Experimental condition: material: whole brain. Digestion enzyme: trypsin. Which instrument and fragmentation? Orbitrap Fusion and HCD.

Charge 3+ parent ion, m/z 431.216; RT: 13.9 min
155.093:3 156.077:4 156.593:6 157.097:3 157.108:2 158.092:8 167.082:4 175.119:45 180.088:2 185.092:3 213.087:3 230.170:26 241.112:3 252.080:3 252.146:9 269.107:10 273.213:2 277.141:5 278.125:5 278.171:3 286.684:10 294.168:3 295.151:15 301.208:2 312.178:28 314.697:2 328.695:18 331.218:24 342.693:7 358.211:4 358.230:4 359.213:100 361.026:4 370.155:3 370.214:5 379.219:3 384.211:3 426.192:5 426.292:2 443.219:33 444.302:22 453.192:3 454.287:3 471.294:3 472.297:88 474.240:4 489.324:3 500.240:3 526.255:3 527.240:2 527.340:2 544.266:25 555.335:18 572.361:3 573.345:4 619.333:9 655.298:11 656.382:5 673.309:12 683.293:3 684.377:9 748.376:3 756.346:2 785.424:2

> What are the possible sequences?
[TMT6plex]-ELM[Oxidation]ETMHR
Confidence: confident, 99%
Next best: none

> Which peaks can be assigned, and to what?
y_2(2+) 156.593, y_1-18 157.108, y_1-17 158.092, y_1 175.119, intact tag 230.170, internal-MH-28 241.112, internal-MH 269.107, y_2-18 294.168, y_2-17 295.151, y_2 312.178, a_1 331.218, b_1 359.213, internal-TMH 370.155, y_3-17 426.192, y_3 443.219, a_2 444.302, b_2-18 454.287, b_2 472.297, y_4-18 526.255, y_4-17 527.240, y_4 544.266, b_3-64 555.335, b_3 619.333, y_5-18 655.298, y_5 673.309, b_4-64 684.377, b_4 748.376, y_6-64 756.346, b_5-64 785.424

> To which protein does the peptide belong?
Vacuolar protein sorting-associated protein 28 homolog (Vps28, B5DEN9), residues 166 to 173; the same sequence is also encoded elsewhere (other genes: 1).

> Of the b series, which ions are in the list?
b1, b2, b3 and b4.